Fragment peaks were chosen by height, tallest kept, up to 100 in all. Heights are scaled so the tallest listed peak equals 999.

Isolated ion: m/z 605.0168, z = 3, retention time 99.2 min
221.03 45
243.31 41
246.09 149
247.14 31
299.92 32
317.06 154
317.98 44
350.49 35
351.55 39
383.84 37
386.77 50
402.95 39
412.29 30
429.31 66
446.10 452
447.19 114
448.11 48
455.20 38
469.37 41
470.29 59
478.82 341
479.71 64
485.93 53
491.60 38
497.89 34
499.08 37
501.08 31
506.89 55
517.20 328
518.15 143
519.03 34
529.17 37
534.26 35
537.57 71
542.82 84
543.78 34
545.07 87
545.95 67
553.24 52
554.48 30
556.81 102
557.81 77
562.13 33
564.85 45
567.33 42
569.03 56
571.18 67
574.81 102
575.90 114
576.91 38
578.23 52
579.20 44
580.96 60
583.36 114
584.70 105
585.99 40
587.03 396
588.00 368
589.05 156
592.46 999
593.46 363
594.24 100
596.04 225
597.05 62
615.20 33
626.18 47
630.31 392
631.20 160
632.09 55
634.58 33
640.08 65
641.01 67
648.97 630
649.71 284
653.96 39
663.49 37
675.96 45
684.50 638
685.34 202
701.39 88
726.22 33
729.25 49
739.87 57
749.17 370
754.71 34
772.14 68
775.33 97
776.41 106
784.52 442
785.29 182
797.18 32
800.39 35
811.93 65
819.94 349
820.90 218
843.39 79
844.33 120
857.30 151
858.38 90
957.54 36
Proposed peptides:
* QAQFLLAAIQVIAEAAR [firm]
Mass error: +1.5 ppm
Cleavages seen: 10 of 16
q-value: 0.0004
Precursor neutral mass: 1812.029 Da
Order not fixed by the main ion series: Q1-L6
What each peak is:
246.09	y2
317.06	y3
446.10	y4
447.19	y4 13C
478.82	b9^2
517.20	y5
518.15	y5 13C
542.82	b10^2
556.81	y11^2
583.36	b11-H2O^2
592.46	b11^2
630.31	y6
631.20	y6 13C
648.97	b12^2
684.50	b13^2
701.39	b6
729.25	y7
749.17	b14^2
775.33	b15-H2O^2
784.52	b15^2
819.94	b16^2
843.39	b8
857.30	y8
858.38	y8 13C

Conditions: The digest was prepared with trypsin. Method used for fragmentation: CID. Fragments were measured at unit resolution, so match them within 0.5 m/z.